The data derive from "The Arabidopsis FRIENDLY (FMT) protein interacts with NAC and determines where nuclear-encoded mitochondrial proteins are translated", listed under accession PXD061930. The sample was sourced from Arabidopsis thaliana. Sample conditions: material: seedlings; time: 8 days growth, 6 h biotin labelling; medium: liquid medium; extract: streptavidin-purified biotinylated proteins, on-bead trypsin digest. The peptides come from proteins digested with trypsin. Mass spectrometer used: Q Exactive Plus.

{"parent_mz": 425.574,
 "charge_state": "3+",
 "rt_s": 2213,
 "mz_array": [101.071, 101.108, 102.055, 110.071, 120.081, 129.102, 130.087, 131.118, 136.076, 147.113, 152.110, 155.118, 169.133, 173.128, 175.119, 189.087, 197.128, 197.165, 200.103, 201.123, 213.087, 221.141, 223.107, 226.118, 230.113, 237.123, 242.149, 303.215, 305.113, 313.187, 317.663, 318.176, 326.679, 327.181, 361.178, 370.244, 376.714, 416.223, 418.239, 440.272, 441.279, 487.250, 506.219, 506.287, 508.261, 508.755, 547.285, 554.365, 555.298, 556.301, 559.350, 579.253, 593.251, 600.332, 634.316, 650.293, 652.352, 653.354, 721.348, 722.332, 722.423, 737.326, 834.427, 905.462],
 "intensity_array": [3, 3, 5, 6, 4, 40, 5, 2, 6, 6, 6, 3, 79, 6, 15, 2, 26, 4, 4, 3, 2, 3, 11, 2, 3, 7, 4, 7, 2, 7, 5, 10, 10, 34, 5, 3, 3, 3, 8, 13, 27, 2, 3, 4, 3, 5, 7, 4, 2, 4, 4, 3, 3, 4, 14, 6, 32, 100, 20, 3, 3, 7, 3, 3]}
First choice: KLQALSSEDRK, 99%
Calculated monoisotopic mass: 1273.6990 Da | Matched intensity: 30% | Cleavages seen: 8 of 10 | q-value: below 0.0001 | Neutral mass: 1273.700 Da | Order not fixed by the main ion series: K1-Q3
What each peak is: 147.113: y1; 303.215: y2; 152.110: y2 2+; 418.239: y3; 547.285: y4; 634.316: y5; 317.663: y5 2+; 721.348: y6; 361.178: y6 2+; 834.427: y7; 905.462: y8; 370.244: b3; 441.279: b4; 221.141: b4 2+; 554.365: b5; 129.102: y1-H2O; 130.087: y1-NH3; 508.261: y9-H2O 2+; 508.755: y9-NH3 2+; 101.108: a1; 313.187: internal-LQA; 101.071: Q immonium; 102.055: E immonium